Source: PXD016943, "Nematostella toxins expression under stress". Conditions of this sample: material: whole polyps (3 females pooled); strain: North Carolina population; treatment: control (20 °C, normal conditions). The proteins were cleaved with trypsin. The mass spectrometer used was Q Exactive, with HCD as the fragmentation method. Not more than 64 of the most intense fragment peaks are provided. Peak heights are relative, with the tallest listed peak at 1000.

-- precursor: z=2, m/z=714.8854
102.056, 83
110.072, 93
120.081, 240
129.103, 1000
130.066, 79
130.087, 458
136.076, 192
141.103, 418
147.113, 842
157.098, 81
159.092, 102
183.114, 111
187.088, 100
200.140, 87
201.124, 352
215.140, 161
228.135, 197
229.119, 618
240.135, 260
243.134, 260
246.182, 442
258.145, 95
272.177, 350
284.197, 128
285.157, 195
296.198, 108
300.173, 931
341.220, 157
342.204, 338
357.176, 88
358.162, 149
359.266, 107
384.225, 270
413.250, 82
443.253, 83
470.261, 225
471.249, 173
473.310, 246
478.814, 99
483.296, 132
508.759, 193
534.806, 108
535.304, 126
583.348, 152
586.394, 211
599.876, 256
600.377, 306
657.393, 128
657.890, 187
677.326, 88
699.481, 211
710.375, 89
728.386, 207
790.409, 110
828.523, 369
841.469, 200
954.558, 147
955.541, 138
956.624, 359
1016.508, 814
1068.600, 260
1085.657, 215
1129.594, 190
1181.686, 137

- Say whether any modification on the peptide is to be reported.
  No, nothing to report.

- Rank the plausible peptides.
  IWLPEITNWEK (very strong)

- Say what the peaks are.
  147.113 is y1 +K, 677.326 is y5, 790.409 is y6 +I, 1016.508 is y8 +PE, 508.759 is y8++, 1129.594 is y9 +L, 300.173 is b2 +IW, 413.250 is b3 +L, 129.103 is y1-H2O, 130.087 is y1-NH3, 258.145 is y2-H2O, 272.177 is a2, 102.056 is imm E, 159.092 is imm W
Likely co-fragmented peptide: LDLEKEIINLVK, charge 2, m/z 713.94; its peaks: 229.119 is b2, 246.182 is y2, 342.204 is b3, 359.266 is y3, 471.249 is b4, 473.310 is y4, 586.394 is y5, 699.481 is y6, 728.386 is b6, 828.523 is y7, 841.469 is b7, 954.558 is b8, 1068.600 is b9, 1085.657 is y9, 1181.686 is b10